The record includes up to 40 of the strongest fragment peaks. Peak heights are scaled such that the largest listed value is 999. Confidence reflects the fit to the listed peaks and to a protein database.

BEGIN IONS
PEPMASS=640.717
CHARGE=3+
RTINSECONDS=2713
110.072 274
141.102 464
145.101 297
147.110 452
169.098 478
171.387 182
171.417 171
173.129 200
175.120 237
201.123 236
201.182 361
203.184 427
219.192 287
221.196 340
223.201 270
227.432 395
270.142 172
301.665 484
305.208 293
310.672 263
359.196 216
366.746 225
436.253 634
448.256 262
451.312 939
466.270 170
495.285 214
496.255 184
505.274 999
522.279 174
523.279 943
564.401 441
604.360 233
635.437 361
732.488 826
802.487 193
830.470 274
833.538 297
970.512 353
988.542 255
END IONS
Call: [iTRAQ8plex]-MSPPIGTVTPALK[iTRAQ8plex] - 99%
Modified residues: an iTRAQ 8-plex tag on the N-terminus and an iTRAQ 8-plex tag on K13; Monoisotopic mass: 1919.1375 Da; Intensity explained: 55%; Backbone bonds with an ion: 9 of 12; Measured neutral mass: 1919.129 Da; Cleavage: one end was not made by the enzyme
Peak annotations:
451.312	y1 +K[iTRAQ8plex]
564.401	y2 +L
635.437	y3 +A
732.488	y4 +P
366.746	y4^2+
833.538	y5 +T
436.253	b1 +[iTRAQ8plex]-M
523.279	b2 +S
830.470	b5 +PPI
988.542	b7 +GT
505.274	b2-18
495.285	a2
141.102	internal PA-28
169.098	internal PA
173.129	internal TV-28
201.123	internal TV
270.142	internal TPA

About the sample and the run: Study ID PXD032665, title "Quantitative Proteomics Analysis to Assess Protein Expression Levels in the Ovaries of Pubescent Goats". Sampled organism(s): Capra hircus. For digestion, trypsin was used. Analysis was carried out on Q Exactive HF.